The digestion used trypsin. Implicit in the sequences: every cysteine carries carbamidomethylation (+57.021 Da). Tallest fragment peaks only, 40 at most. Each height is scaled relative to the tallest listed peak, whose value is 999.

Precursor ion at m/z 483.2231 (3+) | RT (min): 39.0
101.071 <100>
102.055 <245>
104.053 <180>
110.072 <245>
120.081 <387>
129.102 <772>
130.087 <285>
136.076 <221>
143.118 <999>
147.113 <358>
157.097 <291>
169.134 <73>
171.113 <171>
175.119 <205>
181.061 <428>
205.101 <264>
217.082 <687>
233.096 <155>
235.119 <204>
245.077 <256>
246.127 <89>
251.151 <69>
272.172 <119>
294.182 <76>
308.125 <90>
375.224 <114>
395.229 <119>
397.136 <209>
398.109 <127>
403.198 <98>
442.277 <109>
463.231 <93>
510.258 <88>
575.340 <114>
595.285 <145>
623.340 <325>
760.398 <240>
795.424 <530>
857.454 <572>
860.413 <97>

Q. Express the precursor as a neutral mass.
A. In daltons, 1446.647, from (m/z − 1.00728) × 3.

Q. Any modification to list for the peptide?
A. No, none to report.

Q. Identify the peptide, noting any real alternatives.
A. DETMNPHIDTFK, 0.99

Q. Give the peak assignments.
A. y1 147.113; y2 294.182; y3 395.229; y4 510.258; y5 623.340; y6 760.398; y7 857.454; b2 245.077; y1-H2O 129.102; y1-NH3 130.087; a2 217.082; int(PHID) 463.231; E immonium 102.055; M immonium 104.053; H immonium 110.072; F immonium 120.081